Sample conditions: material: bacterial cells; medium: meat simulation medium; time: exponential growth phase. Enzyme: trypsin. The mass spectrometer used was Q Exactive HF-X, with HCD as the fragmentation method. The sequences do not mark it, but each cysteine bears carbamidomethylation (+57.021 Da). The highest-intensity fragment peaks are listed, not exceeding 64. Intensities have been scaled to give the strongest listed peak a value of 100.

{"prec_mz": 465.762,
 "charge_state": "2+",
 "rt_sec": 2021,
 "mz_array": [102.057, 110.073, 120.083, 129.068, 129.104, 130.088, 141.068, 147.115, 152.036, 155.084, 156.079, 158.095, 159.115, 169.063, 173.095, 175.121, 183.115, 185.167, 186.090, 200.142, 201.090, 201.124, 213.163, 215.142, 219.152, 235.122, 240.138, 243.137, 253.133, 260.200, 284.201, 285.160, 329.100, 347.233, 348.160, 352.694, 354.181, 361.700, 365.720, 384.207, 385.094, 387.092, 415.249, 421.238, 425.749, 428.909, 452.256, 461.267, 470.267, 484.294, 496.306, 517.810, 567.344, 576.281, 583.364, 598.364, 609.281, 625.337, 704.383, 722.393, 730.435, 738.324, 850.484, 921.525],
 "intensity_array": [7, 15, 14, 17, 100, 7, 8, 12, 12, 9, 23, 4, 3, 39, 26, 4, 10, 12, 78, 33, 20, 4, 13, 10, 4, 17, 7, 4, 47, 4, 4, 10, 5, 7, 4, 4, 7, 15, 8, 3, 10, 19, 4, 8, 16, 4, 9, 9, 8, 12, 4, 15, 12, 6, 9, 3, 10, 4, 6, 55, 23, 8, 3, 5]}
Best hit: AEFVHSLK [99%]
Modified residues: none; Molecular formula: C43H67N11O12; Calculated mass: 929.4971 Da; Intensity explained: 31%; Neutral mass: 929.509 Da
Marked peaks: 147.115 y1 +K, 260.200 y2 +L, 347.233 y3 +S, 484.294 y4 +H, 583.364 y5 +V, 730.435 y6 +F, 365.720 y6^2+, 201.090 b2 +AE, 348.160 b3 +F, 129.104 y1-H2O, 130.088 y1-NH3, 421.238 y7-H2O^2+, 173.095 a2, 102.057 immonium E, 110.073 immonium H, 120.083 immonium F